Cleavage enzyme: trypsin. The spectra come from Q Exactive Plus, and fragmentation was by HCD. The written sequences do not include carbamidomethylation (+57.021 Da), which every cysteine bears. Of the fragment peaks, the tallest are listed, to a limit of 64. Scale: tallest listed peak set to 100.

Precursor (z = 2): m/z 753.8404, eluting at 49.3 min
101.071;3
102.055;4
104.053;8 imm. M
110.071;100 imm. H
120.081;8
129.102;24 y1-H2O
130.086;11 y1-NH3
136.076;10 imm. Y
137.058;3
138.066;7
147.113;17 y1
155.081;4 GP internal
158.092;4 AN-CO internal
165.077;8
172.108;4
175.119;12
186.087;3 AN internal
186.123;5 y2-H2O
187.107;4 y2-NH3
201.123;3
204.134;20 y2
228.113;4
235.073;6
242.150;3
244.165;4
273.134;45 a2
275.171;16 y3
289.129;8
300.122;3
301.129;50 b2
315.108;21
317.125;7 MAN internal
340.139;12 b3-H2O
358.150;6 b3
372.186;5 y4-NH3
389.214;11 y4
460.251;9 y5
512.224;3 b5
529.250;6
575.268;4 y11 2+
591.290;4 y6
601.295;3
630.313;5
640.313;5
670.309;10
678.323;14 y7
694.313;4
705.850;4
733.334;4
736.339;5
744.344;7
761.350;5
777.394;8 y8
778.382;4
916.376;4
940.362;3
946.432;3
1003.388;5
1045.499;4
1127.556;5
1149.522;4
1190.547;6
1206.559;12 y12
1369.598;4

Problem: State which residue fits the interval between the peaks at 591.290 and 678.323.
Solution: With a residue mass of 87.032, serine (S) matches the gap of 87.033.

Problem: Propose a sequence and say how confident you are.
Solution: {"HYGPGW(diox)VSMANAGK": "90%"}

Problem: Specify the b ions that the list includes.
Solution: b2, b3 and b5.

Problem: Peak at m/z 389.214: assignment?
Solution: The identity of the m/z 389.214 peak is y4: the last 4 residues (NAGK), charge 1+.

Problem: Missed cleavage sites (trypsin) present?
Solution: Missed sites: 0.